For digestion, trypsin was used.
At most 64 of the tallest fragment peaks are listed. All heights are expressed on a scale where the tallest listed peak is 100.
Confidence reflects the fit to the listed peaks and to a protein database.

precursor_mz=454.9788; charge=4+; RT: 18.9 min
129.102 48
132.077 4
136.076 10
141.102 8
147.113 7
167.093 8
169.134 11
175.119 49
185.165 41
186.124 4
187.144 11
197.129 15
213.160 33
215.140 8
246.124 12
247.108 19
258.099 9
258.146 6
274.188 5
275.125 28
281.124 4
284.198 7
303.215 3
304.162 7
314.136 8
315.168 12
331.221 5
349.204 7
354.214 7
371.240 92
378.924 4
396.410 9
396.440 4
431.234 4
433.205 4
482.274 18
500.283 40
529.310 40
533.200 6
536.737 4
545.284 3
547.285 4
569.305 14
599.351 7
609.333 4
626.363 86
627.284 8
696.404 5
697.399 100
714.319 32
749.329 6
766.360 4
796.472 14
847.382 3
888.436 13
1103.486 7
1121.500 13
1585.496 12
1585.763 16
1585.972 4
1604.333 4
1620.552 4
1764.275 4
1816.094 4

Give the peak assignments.
175.119 -> y1 +R, 274.188 -> y2 +V, 371.240 -> y3 +P, 186.124 -> y3++, 500.283 -> y4 +E, 599.351 -> y5 +V, 696.404 -> y6 +P, 275.125 -> b2 +HH, 749.329 -> b7, 1121.500 -> b10 +KDE, 354.214 -> y3-NH3, 482.274 -> y4-H2O, 1103.486 -> b10-H2O

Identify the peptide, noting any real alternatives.
HHTQSGTKDEPVEPVR
Assignment confidence: 99%
Likely interfering peptide: IVAPPERK, charge 2, m/z 455.28; its peaks: 147.113 -> y1, 213.160 -> b2, 284.198 -> b3, 303.215 -> y2, 529.310 -> y4, 626.363 -> y5, 697.399 -> y6, 796.472 -> y7